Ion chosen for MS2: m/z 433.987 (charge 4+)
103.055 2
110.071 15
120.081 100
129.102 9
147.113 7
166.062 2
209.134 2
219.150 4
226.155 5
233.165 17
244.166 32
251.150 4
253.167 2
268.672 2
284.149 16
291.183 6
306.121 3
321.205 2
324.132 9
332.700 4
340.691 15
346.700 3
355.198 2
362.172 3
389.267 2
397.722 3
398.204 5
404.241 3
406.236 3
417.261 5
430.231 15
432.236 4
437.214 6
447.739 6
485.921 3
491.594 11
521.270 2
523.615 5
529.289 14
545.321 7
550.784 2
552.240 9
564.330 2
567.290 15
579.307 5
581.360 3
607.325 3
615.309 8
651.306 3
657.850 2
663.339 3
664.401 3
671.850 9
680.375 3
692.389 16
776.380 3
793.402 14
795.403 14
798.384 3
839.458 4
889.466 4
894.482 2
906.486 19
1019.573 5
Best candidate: FIRFQFVDIHGEPK [0.99]
Modifications: none; Elemental formula: C83H121N21O20; Explained intensity: 74%; Source protein: Glutamine synthetase (glnA, O59648); Taxon: Methanococcus maripaludis; Order not fixed by the main ion series: G11-E12
Ions assigned: 110.071 [immonium H], 120.081 [immonium F], 129.102 [y1-H2O], 147.113 [y1], 209.134 [b3++], 226.155 [y2-H2O], 233.165 [a2], 244.166 [y2], 251.150 [internal-IH], 284.149 [y5++], 306.121 [internal-HGE-H2O], 324.132 [internal-HGE], 340.691 [y6++], 346.700 [b5++], 355.198 [y3-H2O], 362.172 [internal-FVD], 389.267 [a3], 398.204 [y7++], 417.261 [b3], 430.231 [y4], 432.236 [internal-RFQ], 437.214 [internal-IHGE], 447.739 [y8++], 491.594 [y12+++], 521.270 [y9++], 529.289 [y13+++], 545.321 [internal-IRFQ], 564.330 [b4], 567.290 [y5], 579.307 [internal-RFQF], 680.375 [y6], 692.389 [b5], 795.403 [y7], 839.458 [b6]

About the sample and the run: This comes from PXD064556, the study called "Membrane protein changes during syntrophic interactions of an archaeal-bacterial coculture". Organisms in this study: Nitratidesulfovibrio vulgaris str. Hildenborough and Methanococcus maripaludis S2. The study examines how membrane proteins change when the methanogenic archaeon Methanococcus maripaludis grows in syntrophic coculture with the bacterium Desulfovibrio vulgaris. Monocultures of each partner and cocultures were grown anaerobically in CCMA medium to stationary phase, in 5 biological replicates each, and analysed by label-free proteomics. Sample conditions: treatment: monoculture; material: whole cells; medium: CCMA medium, anaerobic, 37 °C; time: stationary phase. Digest: trypsin. Acquisition details: instrument Orbitrap Exploris 480, fragmentation HCD.